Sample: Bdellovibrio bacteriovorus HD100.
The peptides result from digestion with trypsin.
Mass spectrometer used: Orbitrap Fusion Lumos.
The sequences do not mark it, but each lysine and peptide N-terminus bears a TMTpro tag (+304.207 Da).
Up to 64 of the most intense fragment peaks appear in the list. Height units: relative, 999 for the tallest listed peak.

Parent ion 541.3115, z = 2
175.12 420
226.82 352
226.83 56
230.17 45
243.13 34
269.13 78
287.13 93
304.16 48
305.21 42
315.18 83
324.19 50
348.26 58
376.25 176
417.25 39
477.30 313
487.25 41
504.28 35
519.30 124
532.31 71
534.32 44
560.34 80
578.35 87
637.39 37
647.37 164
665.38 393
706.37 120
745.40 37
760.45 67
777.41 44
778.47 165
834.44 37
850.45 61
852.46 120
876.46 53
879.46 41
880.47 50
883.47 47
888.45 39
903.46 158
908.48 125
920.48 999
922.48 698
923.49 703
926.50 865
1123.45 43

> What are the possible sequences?
  ATTSLER 99%

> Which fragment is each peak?
y_1 175.12, y_2 304.16, y_3 417.25, y_4 504.28, y_6 706.37, b_1 376.25, b_2 477.30, b_3 578.35, b_4 665.38, b_5 778.47, y_2-NH3 287.13, y_4-NH3 487.25, b_3-H2O 560.34, b_4-H2O 647.37, b_5-H2O 760.45, a_1 348.26, a_4 637.39, parent-H2O(2+) 532.31, intact tag 305.21

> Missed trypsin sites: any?
There are none.

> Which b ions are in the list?
b1, b2, b3, b4 and b5.